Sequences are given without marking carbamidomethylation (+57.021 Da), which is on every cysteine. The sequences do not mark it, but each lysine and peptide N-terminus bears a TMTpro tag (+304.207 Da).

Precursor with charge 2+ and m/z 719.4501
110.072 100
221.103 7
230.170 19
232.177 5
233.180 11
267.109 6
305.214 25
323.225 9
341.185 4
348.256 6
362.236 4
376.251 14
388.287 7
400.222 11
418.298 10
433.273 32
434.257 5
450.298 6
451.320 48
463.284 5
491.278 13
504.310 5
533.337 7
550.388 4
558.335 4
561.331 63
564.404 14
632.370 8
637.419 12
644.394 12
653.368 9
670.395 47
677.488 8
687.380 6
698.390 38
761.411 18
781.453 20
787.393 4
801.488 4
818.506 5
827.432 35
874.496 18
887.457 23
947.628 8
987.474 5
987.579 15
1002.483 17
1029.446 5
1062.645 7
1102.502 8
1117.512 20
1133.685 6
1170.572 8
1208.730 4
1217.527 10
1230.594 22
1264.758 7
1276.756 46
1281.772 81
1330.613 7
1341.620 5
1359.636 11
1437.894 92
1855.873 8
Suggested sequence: AGAQELLK, near certain, 99%
Modifications: only the fixed ones; Molecular formula: C52[13C]14H114N12[15N]4O18; Monoisotopic mass: 1436.8848 Da; Precursor error: +0.6 ppm; Protein: Gelsolin (GSN, A0A9F2QAA5); Position in protein: 596-603; Organism: Python bivittatus; Measured neutral mass: 1436.886 Da
Marked peaks:
305.214	intact tag
348.256	a1
376.251	b1
433.273	b2
451.320	y1
504.310	b3
564.404	y2
632.370	b4
677.488	y3
761.411	b5
874.496	b6
987.579	b7
1062.645	y7
1437.894	precursor

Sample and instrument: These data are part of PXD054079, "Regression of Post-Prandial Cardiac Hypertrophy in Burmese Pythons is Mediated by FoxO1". Species sampled: Python bivittatus. Sample conditions: material: heart ventricle tissue; mixed: pooled feeding timepoints (TMT multiplex). Enzyme used for proteolysis: trypsin. Acquired on Q Exactive HF-X. These are deconvoluted peaks, so an ion of higher charge, the precursor included, can appear at its 1+ m/z.